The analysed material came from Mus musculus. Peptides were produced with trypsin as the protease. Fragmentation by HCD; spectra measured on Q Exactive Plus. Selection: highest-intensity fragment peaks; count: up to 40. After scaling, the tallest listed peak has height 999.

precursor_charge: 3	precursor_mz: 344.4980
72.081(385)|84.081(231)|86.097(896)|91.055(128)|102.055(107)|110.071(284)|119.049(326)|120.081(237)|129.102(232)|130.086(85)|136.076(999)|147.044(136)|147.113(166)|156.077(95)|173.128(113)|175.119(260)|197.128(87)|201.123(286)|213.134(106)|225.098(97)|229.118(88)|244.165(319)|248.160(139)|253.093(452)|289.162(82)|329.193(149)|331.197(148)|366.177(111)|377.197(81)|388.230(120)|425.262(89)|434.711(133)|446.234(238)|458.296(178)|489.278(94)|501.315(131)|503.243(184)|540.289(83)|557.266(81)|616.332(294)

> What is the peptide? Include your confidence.
YDHLGDSPK
ID confidence: confident

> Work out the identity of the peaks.
147.11 = y1+, 244.17 = y2+, 331.20 = y3+, 503.24 = y5+, 616.33 = y6+, 377.20 = y7++, 434.71 = y8++, 129.10 = y1-H2O+, 130.09 = y1-NH3+, 225.10 = int DH-CO, 253.09 = int DH, 366.18 = int DHL, 84.08 = immonium K-NH3, 86.10 = immonium L/I, 110.07 = immonium H, 136.08 = immonium Y

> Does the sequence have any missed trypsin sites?
Zero missed sites.

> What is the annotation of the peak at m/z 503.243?
Peak at m/z 503.243, assigned y5+: the last 5 residues (GDSPK), charge 1+.

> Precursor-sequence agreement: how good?
The error is +0.2 ppm, given a calculated m/z of 344.4979.

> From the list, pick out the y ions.
y1, y2, y3, y5, y6, y7 and y8.